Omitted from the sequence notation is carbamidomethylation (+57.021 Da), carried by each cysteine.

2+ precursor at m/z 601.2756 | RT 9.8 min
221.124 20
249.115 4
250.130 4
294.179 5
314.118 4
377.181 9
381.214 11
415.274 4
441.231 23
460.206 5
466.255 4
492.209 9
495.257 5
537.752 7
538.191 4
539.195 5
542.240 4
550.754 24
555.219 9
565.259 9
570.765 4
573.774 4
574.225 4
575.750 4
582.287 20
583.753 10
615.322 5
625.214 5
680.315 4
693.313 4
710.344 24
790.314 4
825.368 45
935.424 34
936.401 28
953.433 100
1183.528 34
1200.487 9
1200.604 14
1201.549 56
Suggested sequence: TFQDQSNSFK [99%]
Mods: none
Elemental formula: C52H76N14O19
Calculated mass: 1200.5411 Da
Mass error: -3.7 ppm
Cleavages seen: 8 of 9
Precursor neutral mass: 1200.537 Da
Peak assignments: 294.179 y2; 377.181 b3; 381.214 y3; 492.209 b4; 495.257 y4; 542.240 y9-NH3^2+; 550.754 y9^2+; 565.259 y5-NH3; 582.287 y5; 693.313 y6-NH3; 710.344 y6; 825.368 y7; 935.424 y8-H2O; 936.401 y8-NH3; 953.433 y8; 1201.549 parent

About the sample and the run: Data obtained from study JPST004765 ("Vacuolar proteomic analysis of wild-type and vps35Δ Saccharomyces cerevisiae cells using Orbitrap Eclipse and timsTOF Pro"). The sample originates from Saccharomyces cerevisiae. Enzyme used for proteolysis: trypsin.